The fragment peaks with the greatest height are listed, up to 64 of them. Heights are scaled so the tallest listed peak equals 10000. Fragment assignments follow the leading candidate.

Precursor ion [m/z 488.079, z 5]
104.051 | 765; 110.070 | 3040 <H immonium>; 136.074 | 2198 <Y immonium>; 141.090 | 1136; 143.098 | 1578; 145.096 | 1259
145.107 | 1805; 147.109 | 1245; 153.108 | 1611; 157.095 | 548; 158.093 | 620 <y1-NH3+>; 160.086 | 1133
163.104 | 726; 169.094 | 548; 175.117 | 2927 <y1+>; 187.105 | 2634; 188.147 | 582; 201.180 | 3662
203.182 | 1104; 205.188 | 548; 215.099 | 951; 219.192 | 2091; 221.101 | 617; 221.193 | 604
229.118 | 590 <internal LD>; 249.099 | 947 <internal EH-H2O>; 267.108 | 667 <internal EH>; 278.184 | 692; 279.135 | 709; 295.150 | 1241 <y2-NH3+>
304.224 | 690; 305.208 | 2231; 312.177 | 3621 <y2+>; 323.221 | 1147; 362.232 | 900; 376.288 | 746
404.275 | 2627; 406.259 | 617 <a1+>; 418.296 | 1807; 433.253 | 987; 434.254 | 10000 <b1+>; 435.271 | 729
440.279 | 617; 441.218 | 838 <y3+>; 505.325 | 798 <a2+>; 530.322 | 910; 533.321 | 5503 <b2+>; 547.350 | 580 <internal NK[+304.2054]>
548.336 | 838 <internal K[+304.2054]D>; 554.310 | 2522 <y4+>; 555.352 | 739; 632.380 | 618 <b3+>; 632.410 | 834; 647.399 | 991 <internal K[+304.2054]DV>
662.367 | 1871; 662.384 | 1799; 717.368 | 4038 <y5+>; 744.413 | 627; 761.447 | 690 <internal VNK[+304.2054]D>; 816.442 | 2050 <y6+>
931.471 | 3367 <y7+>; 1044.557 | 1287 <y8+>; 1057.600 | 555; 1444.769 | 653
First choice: [+304.2054]-EVVNK[+304.2054]DVLDVYIEHR [high]
Elemental formula: C95[13C]14H178N28[15N]2O32; Calculated mass: 2435.3634 Da; Intensity explained: 52%; From protein: DNA replication licensing factor MCM7 (Mcm7, Q61881); Residues: 92-106; Neutral mass: 2435.359 Da

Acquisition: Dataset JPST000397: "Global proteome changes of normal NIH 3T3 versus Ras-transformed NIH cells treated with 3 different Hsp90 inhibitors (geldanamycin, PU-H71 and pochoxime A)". The sample was obtained from Mus musculus. Cleaved with trypsin. Spectra were acquired on TripleTOF 5600.